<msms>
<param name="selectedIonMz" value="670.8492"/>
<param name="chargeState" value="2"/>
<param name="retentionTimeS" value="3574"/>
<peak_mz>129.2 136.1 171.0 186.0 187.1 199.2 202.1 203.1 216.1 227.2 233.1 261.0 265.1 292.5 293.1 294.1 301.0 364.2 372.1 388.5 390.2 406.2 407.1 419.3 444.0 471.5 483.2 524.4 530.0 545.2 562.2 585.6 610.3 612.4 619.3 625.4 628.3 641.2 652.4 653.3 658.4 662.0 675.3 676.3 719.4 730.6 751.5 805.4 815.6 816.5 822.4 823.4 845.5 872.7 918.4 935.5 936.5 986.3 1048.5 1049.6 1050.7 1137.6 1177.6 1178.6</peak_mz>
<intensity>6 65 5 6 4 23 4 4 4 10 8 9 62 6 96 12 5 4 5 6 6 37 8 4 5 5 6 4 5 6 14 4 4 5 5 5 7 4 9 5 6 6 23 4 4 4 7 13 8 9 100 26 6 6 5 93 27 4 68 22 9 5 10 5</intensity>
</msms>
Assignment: YEIIFLRDSQG (99%)
Mods: none
Intensity explained: 66%
Neutral mass: 1339.684 Da
Specificity: one end was not made by the enzyme
Stretches of unproven order: R7-S9, Q10-G11
Peak identities:
y(2)-H2O 186.0
a(2) 265.1
b(2) 293.1
y(4) or b(3) 406.2
y(5)-NH3 545.2
y(5) 562.2
y(6)-NH3 658.4
precursor-H2O++ 662.0
y(6) 675.3
y(6) 13C 676.3
a(6) 751.5
y(7)-NH3 805.4
y(7) 822.4
y(7) 13C 823.4
y(8) 935.5
y(8) 13C 936.5
y(9) 1048.5
y(9) 13C 1049.6
b(9) 1137.6
y(10) 1177.6
y(10) 13C 1178.6

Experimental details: This one is from Sus scrofa domesticus. Conditions of this sample: strain: Duroc; material: seminal plasma extracellular vesicles; method: nano-LC C18, Orbitrap Fusion Lumos, positive mode, data-dependent acquisition. The peptides come from proteins digested with trypsin. Peptides were fragmented with HCD. Expect fragment mass errors of up to 0.5 m/z.